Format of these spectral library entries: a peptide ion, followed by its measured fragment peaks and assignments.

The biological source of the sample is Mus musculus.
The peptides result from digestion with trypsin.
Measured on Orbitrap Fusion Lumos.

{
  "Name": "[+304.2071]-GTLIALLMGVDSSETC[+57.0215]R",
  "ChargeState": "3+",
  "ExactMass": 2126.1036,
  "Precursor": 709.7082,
  "MZ": [110.071,120.080,136.075,157.133,158.092,169.133,175.118,185.128,189.069,197.128,199.180,212.102,217.136,230.169,245.131,262.085,272.123,292.128,302.153,305.214,318.122,323.224,335.149,362.235,380.245,388.287,403.163,404.282,418.298,419.170,436.196,451.319,463.283,468.277,475.319,493.831,508.341,531.381,532.340,548.371,558.356,564.403,565.238,574.387,575.363,576.366,646.406,652.270,655.359,659.441,661.456,687.471,688.473,689.450,721.292,728.393,732.457,739.302,759.484,760.487,801.557,823.487,827.459,836.318,837.303,845.577,851.479,854.329,872.574,873.571,913.528,931.539,953.397,986.654,992.407,993.397,1010.418,1123.443,1141.458,1254.542,1367.627],
  "abundance": [1.3,7.7,3.8,1.3,1.3,2.5,5.2,1.3,1.9,1.1,1.5,1.0,1.6,3.6,1.1,1.5,1.3,1.2,1.1,4.0,3.1,2.0,2.2,1.1,1.4,2.6,1.1,1.8,3.8,3.1,6.9,11.0,6.1,2.4,2.6,1.8,1.9,3.2,1.1,4.8,1.6,1.8,3.3,2.6,1.8,39.6,1.3,6.3,2.8,1.2,2.6,1.7,2.8,47.2,2.3,1.0,2.3,28.3,3.9,100.0,2.0,1.9,1.2,1.8,1.5,1.9,1.2,22.6,1.1,36.7,2.7,1.1,8.9,4.5,2.8,1.5,44.6,2.3,25.4,7.2,1.3],
  "ann": ["","","","IA-CO internal","y1-NH3","","y1","IA internal","MG internal","","","","LM-CO internal","","LM internal","TC[+57.0215] internal","GVD internal","","LMG internal","intact tag","y2-NH3","","y2","b1","","","MGVD internal","","","y3-NH3","y3","","b2","","","","","","","a3","b3-H2O","","y4","","","b3","","y5","","","a4","","","b4","y6-H2O","","","y6","","b5","","","","y7-H2O","y7-NH3","a6","","y7","","b6","","","y8","b7","y9-H2O","y9-NH3","y9","y10-H2O","y10","y11","y12"]
}
Conf.: near certain, 99%

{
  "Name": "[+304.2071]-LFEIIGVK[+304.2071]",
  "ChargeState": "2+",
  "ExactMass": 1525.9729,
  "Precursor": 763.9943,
  "MZ": [110.071,120.080,136.075,141.102,143.117,155.081,157.133,158.092,159.091,167.081,169.097,169.133,171.076,171.112,173.128,175.118,181.097,181.587,183.112,183.149,185.128,197.128,198.087,199.107,201.123,211.144,212.102,213.086,215.138,216.097,217.081,226.118,227.102,229.117,230.170,232.176,240.097,243.133,244.092,245.076,248.193,261.121,272.087,277.116,288.202,296.156,305.214,323.224,357.175,362.236,376.251,388.287,390.303,392.246,404.282,406.262,418.298,434.256,450.317,451.319,461.303,475.319,491.293,518.754,522.356,546.355,548.372,550.386,552.366,564.402,565.366,574.386,592.325,607.409,621.424,649.421,663.362,664.340,666.413,678.373,696.386,720.493,728.425,759.468,807.493,821.409,833.577,836.514,848.420,876.419,920.575,935.453,973.474,977.597,1017.486,1069.561,1367.849,1369.852,1387.808,1526.878],
  "abundance": [21.4,62.9,32.7,4.7,4.2,9.6,5.8,5.2,15.3,4.5,5.0,5.5,4.7,5.8,4.6,22.8,4.8,7.9,4.5,7.5,4.7,8.1,5.4,5.3,8.9,4.7,6.6,8.3,8.2,7.0,4.7,5.9,5.2,5.5,40.6,7.1,4.4,9.0,5.7,5.2,5.2,9.7,7.0,8.3,11.1,5.4,46.7,21.3,7.0,4.4,7.5,14.8,17.9,4.8,12.3,11.9,42.3,5.4,5.9,100.0,5.1,5.1,7.7,5.8,5.3,4.5,8.1,5.8,6.6,12.5,21.1,5.0,12.5,18.9,11.1,7.2,16.9,6.6,4.8,9.2,6.3,10.5,5.9,8.0,18.1,7.6,5.3,4.9,8.2,7.5,11.7,4.3,6.6,5.0,5.3,7.5,4.5,13.9,39.7,7.8],
  "ann": ["","imm(F)","","","","","","","","","","","","","","","","","","","","","","","","","","","","","","","","","","","","","","","","","","","","","intact tag","","","","","","a1","","","","b1","","","y1","","","","","","","","y2","","","b2","","","y3","","","","","a3","","","y4","","","b4","","y5","","","","b5","","","b6","","","","","",""]
}
Conf.: near certain, 99%

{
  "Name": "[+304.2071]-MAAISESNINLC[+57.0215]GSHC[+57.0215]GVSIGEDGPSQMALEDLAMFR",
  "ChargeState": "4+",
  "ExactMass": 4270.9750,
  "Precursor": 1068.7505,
  "MZ": [110.071,116.070,120.080,136.075,138.055,155.081,158.092,167.081,169.133,175.118,181.579,187.071,197.128,199.071,201.123,202.081,202.118,212.102,213.086,215.138,217.081,226.118,227.102,228.134,229.118,230.170,232.176,243.133,244.092,245.076,248.193,286.103,295.139,300.155,305.160,305.214,313.150,322.187,323.224,331.142,339.129,348.256,355.160,388.288,390.303,404.282,418.298,420.239,429.197,436.201,436.254,442.150,451.319,453.227,478.189,487.747,507.291,516.121,519.310,524.264,531.378,550.331,578.328,602.181,603.243,637.348,663.416,669.882,691.412,723.377,725.384,737.378,752.374,760.434,778.442,847.441,881.415,907.487,921.462,976.506,992.499,993.501,994.505,1011.974,1054.484,1065.537,1090.545,1091.566,1108.560,1190.632,1196.577,1221.640,1308.612,1326.639,1344.640,1448.766,1509.731,1565.747,1678.938,2275.048],
  "abundance": [28.8,8.9,27.2,16.7,13.5,12.8,7.4,10.7,10.7,58.7,21.8,9.3,7.5,15.9,18.6,8.1,7.0,9.5,11.9,11.8,17.2,7.9,9.6,12.4,11.1,43.7,10.0,9.9,7.8,9.0,7.7,13.5,11.1,14.0,11.9,47.5,15.9,14.9,27.9,8.0,9.7,6.8,7.1,12.7,7.4,22.7,17.8,7.4,8.3,8.6,24.6,8.3,54.6,24.1,6.7,7.3,27.1,7.5,13.2,26.8,7.3,9.2,100.0,7.8,7.6,70.1,9.1,6.7,80.8,14.7,8.8,26.7,56.3,17.2,15.5,9.8,48.5,26.9,6.8,8.5,12.0,16.8,83.6,15.7,9.3,96.1,9.8,31.4,37.7,18.1,61.7,58.8,9.5,10.2,7.9,7.3,7.1,7.9,6.8,26.8],
  "ann": ["imm(H)","","imm(F)","","","GP internal","y1-NH3","","","y1","","GE internal","","SE-H2O internal","IS internal","SN internal","","","","LE-CO internal","SE internal","","","NI internal","DL internal","","","LE internal","","ED internal","","","PSQ-H2O internal","IGE internal","y2-NH3","intact tag","PSQ internal","y2","","LC[+57.0215]G internal","","","","","","","","","ALED internal","y3-NH3","b1","C[+57.0215]GSH internal","","y3","","","b2","","","y4","","a3","b3","","","y5","a4","","b4","","","","y6","b5-H2O","b5","","y7","b6","","b7-H2O","","","","","","y9","b8-H2O","","b8","","y10","b9","","","","b11","","y14","","b19-H2O"]
}
Conf.: near certain, 99%